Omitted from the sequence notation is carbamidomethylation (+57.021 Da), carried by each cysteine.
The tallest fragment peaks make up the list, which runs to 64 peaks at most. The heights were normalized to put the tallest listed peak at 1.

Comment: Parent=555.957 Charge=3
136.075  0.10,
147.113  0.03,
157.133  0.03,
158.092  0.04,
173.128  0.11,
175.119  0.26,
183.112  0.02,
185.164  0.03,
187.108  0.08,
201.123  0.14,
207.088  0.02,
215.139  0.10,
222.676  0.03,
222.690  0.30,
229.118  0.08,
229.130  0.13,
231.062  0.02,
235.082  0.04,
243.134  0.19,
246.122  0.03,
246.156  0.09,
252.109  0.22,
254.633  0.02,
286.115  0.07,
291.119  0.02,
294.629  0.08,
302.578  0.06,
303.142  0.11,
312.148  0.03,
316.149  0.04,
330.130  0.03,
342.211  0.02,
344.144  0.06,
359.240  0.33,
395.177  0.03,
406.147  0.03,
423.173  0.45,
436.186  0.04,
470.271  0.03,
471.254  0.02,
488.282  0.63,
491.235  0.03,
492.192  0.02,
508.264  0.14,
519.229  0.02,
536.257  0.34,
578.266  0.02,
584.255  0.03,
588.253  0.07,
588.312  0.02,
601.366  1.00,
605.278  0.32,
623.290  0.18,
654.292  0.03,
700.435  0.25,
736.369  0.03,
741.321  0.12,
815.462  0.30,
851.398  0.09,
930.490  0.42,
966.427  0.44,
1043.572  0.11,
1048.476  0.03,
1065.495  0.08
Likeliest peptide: HNGNISLDDVIEIAR
ID confidence: 0.99
Calculated mass: 1664.8482 Da | Observed mass: 1664.849 Da
Interpreted peaks:
175.12: y1
246.16: y2
359.24: y3
488.28: y4
601.37: y5
700.44: y6
815.46: y7
930.49: y8
1043.57: y9
252.11: b2
423.17: b4
536.26: b5
623.29: b6
312.15: b6(2+)
736.37: b7
851.40: b8
966.43: b9
1065.50: b10
158.09: y1-NH3
229.13: y2-NH3
342.21: y3-NH3
470.27: y4-H2O
471.25: y4-NH3
235.08: b2-NH3
291.12: b3-H2O
406.15: b4-NH3
519.23: b5-NH3
605.28: b6-H2O
303.14: b6-H2O(2+)
1048.48: b10-NH3
395.18: a4
508.26: a5
173.13: int. IS-CO
183.11: int. IS-H2O
201.12: int. IS
215.14: int. IE-CO
229.12: int. LD
231.06: int. DD
243.13: int. IE
286.12: int. NGN
316.15: int. SLD
330.13: int. DDV
344.14: int. LDD

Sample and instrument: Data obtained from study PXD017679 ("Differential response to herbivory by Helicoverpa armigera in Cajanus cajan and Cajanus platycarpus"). Species sampled: Cajanus cajan. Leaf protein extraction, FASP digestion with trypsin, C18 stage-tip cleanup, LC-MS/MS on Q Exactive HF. The sample: material: leaf. For digestion, trypsin was used. The mass spectrometer was Q Exactive HF.